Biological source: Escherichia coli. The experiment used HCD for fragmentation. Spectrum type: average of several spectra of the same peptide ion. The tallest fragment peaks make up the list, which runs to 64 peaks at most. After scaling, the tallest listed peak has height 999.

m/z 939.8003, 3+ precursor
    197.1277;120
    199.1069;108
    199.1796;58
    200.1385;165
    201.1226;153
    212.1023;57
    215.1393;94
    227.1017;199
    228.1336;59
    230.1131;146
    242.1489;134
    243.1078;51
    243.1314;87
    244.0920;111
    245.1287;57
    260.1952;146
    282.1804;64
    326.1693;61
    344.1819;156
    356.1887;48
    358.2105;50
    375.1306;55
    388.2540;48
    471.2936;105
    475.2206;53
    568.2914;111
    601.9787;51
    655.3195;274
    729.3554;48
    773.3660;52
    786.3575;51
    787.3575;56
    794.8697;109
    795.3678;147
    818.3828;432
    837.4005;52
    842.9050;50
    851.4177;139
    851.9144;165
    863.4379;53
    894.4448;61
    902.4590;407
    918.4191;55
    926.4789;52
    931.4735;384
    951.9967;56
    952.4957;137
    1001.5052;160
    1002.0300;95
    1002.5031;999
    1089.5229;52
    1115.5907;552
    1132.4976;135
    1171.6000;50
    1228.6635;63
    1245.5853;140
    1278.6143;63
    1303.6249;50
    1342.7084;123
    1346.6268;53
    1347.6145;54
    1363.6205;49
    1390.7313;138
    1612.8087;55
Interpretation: VSLDEESKDELTQN(+0.98)LIALYSYMVR
Posterior probability: 85%
Also possible: VSLDEESKDELTQ(+0.98)NLIALYSYMVR, probability 5%
Modifications: deamidation on N14 | Theoretical neutral mass: 2816.3790 Da | Intensity explained: 57% | Bonds covered: 10 of 23 | Order taken from the database: V1-E10, Q13-N14, Y21-R24
Peak identities (best match):
1002.50 → y8
1115.59 → y9
818.38 → y6
931.47 → y7
655.32 → y5
851.91 → b15++
344.18 → internal ELT
201.12 → internal SL
795.37 → b14++
230.11 → internal TQ
1245.59 → b11
1132.50 → b10
197.13 → internal LT-H2O
568.29 → y4
244.09 → internal QN(+0.98)
215.14 → internal LT
243.13 → internal EL
282.18 → b3-H2O
1228.66 → y10
326.17 → internal ELT-H2O
212.10 → internal TQ-H2O
1347.61 → b12 iso1
1346.63 → b12
786.36 → b14-H2O++
842.91 → b15-H2O++